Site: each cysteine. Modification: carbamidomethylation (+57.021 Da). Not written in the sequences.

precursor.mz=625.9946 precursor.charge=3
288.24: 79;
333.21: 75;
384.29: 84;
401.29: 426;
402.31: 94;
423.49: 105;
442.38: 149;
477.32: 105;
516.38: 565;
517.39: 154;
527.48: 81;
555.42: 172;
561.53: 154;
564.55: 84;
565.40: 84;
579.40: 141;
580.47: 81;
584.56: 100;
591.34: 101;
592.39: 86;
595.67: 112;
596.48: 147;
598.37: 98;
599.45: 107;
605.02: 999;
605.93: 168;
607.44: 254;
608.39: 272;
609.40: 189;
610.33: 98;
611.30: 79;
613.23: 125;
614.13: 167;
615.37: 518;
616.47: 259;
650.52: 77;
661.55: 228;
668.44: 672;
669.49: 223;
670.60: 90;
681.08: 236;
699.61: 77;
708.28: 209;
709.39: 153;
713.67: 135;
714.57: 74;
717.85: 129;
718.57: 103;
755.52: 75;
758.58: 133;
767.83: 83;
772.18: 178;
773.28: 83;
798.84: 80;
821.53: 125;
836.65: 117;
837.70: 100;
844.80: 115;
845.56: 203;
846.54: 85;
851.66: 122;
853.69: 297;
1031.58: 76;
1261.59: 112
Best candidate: GLGDVLISFESE(+14.02)VNNIR 0.90
Mods: methylation on E12; Molecular formula: C82H134N22O28; Calculated monoisotopic mass: 1874.9738 Da; Precursor neutral mass: 1874.962 Da; Stretches of unproven order: G1-L2, G3-D4, F9-E10
Fragment assignments: 288.24 = y2, 384.29 = y3-H2O, 402.31 = y3, 423.49 = y7++, 442.38 = b5, 516.38 = y4, 517.39 = y4 iso1, 555.42 = b6, 561.53 = y9++, 598.37 = y5-NH3, 605.02 = y10++, 615.37 = y5, 616.47 = y5 iso1, 650.52 = b7-H2O, 661.55 = y11++, 668.44 = b7, 669.49 = b7 iso1, 681.08 = b13++, 717.85 = y12++, 755.52 = b8, 758.58 = y6, 767.83 = y13++, 845.56 = y7, 846.54 = y7 iso1, 851.66 = b16++, 853.69 = y15++, 1031.58 = b10

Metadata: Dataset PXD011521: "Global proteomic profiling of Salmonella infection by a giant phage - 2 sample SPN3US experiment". Proteolysis was carried out with trypsin. Instrument for these spectra: LTQ Orbitrap Velos. Fragment tolerance: 0.5 m/z.